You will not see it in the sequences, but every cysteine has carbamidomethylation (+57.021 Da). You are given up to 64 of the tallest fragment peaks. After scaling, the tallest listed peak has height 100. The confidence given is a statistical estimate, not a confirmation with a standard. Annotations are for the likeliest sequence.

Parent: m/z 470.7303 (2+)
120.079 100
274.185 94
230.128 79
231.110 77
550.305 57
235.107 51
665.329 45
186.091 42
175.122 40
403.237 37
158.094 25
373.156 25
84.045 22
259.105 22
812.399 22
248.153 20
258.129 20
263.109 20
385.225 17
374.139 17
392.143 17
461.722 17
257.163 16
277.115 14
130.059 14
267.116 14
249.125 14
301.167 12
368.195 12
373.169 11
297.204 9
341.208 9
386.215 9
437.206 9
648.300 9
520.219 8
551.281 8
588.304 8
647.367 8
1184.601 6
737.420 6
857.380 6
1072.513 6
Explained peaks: 175.122 (y1 +R) | 274.185 (y2 +V) | 403.237 (y3 +E) | 550.305 (y4 +F) | 665.329 (y5 +D) | 812.399 (y6 +F) | 158.094 (y1-NH3) | 257.163 (y2-NH3) | 385.225 (y3-H2O) | 386.215 (y3-NH3) | 648.300 (y5-NH3) | 258.129 (b2-H2O) | 259.105 (b2-NH3) | 373.156 (b3-H2O) | 374.139 (b3-NH3) | 520.219 (b4-H2O) | 461.722 (precursor-H2O++) | 84.045 (E-H2O immonium) | 120.079 (F immonium)
Peptide: QFDFEVR
Conf.: 99%
PTMs: none; Elemental formula: C43H61N11O13; Monoisotopic mass: 939.4450 Da; Cleavages seen: 6 of 6; Protein's organism: Klebsiella pneumoniae; Observed mass: 939.446 Da; Residues the ladder does not order: none

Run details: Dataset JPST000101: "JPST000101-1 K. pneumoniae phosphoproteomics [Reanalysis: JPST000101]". Taxonomy: Klebsiella pneumoniae. Experimental condition: extract: phosphopeptide enrichment. Digest: trypsin. The data come from TripleTOF 5600.